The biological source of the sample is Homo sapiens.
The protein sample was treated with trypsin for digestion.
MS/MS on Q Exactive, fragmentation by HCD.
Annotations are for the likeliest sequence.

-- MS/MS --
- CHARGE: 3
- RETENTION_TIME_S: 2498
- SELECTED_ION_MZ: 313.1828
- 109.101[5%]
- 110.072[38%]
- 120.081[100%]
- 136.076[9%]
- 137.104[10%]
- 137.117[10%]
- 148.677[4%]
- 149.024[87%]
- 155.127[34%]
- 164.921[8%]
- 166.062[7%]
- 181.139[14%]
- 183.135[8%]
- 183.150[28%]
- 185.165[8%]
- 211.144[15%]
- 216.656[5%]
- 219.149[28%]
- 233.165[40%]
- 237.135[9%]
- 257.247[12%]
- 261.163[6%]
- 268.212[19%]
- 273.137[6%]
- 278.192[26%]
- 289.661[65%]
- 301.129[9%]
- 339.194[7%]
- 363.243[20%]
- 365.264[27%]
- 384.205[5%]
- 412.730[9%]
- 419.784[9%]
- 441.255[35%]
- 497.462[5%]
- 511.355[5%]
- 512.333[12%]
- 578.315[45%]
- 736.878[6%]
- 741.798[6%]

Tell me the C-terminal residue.
Arginine [R].

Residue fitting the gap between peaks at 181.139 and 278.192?
The peaks are 97.053 apart, matching proline (P) with residue mass 97.053.

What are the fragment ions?
- y1 +R(+6), 181.139
- y2 +P, 278.192
- y3 +Y, 441.255
- y4 +H, 578.315
- y4++, 289.661
- y5++ +V, 339.194
- y6++ +F, 412.730
- b2 +IF, 261.163
- a2, 233.165
- internal-VH, 237.135
- internal-HY-CO, 273.137
- internal-HY, 301.129
- internal-FVH, 384.205
- imm H, 110.072
- imm F, 120.081
- imm Y, 136.076

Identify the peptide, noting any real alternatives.
IFVHYPR(+6) [near certain]

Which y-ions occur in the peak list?
y1, y2, y3, y4, y5 and y6.

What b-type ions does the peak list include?
b2.